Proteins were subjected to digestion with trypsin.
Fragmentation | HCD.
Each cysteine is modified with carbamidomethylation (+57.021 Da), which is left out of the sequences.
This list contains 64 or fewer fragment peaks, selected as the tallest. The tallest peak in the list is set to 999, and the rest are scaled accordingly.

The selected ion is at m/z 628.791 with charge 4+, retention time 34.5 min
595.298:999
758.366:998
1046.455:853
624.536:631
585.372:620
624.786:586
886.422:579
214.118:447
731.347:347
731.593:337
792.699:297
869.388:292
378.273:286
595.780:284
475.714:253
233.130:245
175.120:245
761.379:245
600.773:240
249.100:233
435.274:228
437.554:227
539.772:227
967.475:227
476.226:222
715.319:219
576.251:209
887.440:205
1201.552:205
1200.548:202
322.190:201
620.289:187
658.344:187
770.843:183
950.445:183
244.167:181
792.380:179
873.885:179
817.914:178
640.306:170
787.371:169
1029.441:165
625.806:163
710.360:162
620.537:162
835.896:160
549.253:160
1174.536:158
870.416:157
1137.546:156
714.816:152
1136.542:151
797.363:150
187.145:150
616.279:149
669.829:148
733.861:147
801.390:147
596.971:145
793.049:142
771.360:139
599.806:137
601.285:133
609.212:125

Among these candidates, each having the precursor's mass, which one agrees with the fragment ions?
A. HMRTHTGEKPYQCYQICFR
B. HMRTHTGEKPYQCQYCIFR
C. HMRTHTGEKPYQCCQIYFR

Answer: B
b and y ions with a match: 12 for A, 14 for B and 11 for C.

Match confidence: very strong
Labelled peaks: y1 (175.120) | y2 (322.190) | y3 (435.274) | b8²⁺ (475.714) | b9²⁺ (539.772) | y4 (595.298) | prec-NH3⁴⁺ (624.536) | prec-NH3⁴⁺+i (624.786) | b11²⁺ (669.829) | b12²⁺ (733.861) | y5 (758.366) | y18³⁺ (792.380) | y6-NH3 (869.388) | y6 (886.422) | b8 (950.445) | y7-NH3 (1029.441) | y7 (1046.455) | y8 (1174.536)